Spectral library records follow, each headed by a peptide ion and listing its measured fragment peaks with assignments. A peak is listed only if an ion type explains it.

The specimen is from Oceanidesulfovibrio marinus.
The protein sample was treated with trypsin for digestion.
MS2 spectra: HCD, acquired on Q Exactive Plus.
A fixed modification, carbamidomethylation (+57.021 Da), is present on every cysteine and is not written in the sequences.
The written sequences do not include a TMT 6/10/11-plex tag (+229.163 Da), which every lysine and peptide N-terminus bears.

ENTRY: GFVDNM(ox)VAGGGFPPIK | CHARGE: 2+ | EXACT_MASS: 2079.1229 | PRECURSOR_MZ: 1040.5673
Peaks
{120.081, 1%} (F immonium)
{230.170, 15%} (intact tag)
{287.191, 3%} (b1)
{308.196, 1%} (internal PPI)
{376.275, 25%} (y1)
{406.264, 4%} (a2)
{434.260, 6%} (b2)
{505.333, 2%} (a3)
{533.328, 7%} (b3)
{586.412, 6%} (y3)
{648.355, 22%} (b4)
{683.465, 58%} (y4)
{734.405, 2%} (a5)
{762.398, 5%} (b5)
{830.529, 3%} (y5)
{845.434, 3%} (b6-CH4SO)
{887.554, 3%} (y6)
{909.432, 3%} (b6)
{944.579, 2%} (y7)
{1008.572, 100%} (p-CH4SO++)
{1015.543, 4%} (b8-CH4SO)
{1031.564, 5%} (p-H2O++)
{1032.063, 6%} (p-NH3++)
{1079.539, 3%} (b8)
{1129.581, 1%} (b10-CH4SO)
{1171.704, 3%} (y10)
{1186.607, 2%} (b11-CH4SO)
{1193.579, 1%} (b10)
{1250.604, 3%} (b11)
{1254.739, 1%} (y11-CH4SO)
{1333.675, 11%} (b12-CH4SO)
{1368.783, 5%} (y12-CH4SO)
{1369.672, 2%} (a12)
{1397.672, 9%} (b12)
{1432.778, 3%} (y12)
{1483.804, 1%} (y13-CH4SO)
{1640.852, 2%} (b15-CH4SO)
{1704.864, 1%} (b15)
//
How sure: 99%